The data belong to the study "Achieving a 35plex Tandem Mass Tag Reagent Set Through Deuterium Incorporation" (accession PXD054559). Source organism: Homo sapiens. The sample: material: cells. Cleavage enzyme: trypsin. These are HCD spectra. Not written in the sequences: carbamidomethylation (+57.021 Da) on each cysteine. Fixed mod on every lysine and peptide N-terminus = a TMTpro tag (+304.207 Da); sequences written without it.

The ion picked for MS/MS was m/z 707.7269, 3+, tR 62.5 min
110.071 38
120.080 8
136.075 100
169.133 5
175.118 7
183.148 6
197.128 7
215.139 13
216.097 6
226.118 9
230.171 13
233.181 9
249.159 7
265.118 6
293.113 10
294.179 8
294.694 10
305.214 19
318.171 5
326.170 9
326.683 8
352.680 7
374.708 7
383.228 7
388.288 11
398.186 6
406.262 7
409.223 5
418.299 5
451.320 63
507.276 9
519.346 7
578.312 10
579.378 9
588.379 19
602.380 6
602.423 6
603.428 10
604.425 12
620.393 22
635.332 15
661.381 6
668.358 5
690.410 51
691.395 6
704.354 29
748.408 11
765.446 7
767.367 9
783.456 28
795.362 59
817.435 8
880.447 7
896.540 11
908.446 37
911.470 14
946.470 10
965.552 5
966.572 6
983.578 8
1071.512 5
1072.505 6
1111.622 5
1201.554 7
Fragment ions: 110.071 imm(H), 136.075 imm(Y), 197.128 LT-H2O internal, 215.139 LT internal, 216.097 SQ internal, 265.118 TY internal, 294.694 y(2)²⁺, 305.214 tag ion, 374.708 y(3)²⁺, 406.262 b(1), 451.320 y(1), 519.346 b(2), 588.379 y(2), 602.380 b(3)-H2O, 620.393 b(3), 748.408 y(3), 765.446 b(4)-H2O, 783.456 b(4), 896.540 b(5), 911.470 y(4), 965.552 b(6)-H2O, 983.578 b(6), 1111.622 b(7)
Shortlist:
- TLTYLSQVYCHK (99%)
Calculated mass: 2120.1585 Da
Mass error: +0.2 ppm
Explained intensity: 48%
Bond coverage: 11 of 11
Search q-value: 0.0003
Observed mass: 2120.159 Da